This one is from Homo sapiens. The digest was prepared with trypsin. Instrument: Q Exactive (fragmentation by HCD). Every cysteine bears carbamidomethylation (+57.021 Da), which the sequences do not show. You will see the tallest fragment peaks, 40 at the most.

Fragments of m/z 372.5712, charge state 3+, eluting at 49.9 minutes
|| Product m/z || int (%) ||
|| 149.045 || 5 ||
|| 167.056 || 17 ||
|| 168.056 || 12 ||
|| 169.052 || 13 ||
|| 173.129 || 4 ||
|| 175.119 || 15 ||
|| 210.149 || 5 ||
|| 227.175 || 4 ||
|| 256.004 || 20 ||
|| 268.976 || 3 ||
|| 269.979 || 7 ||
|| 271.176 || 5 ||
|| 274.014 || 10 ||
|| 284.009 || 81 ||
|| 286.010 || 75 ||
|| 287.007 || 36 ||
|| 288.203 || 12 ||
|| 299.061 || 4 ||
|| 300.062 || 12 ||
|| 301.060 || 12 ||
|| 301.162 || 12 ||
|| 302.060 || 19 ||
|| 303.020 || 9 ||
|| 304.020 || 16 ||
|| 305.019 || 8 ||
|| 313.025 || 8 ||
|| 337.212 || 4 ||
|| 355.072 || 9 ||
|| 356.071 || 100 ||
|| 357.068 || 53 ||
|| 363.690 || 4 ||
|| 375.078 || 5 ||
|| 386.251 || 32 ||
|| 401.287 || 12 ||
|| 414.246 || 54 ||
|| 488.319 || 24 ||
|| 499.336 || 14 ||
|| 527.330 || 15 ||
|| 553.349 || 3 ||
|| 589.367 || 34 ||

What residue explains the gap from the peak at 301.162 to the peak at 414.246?
Observed difference: 113.084. Matching residue: leucine or isoleucine (L/I). Residue mass: 113.084.

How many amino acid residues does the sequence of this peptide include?
It has 10 residues.

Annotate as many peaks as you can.
y1 at 175.12; y2-NH3 at 271.18; y2 at 288.20; b3 at 301.16; a4 at 386.25; y3 at 401.29; b4 at 414.25; y4 at 488.32; a5 at 499.34; b5 at 527.33; y5 at 589.37

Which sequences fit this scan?
RGSLITSLLR
How sure: 99%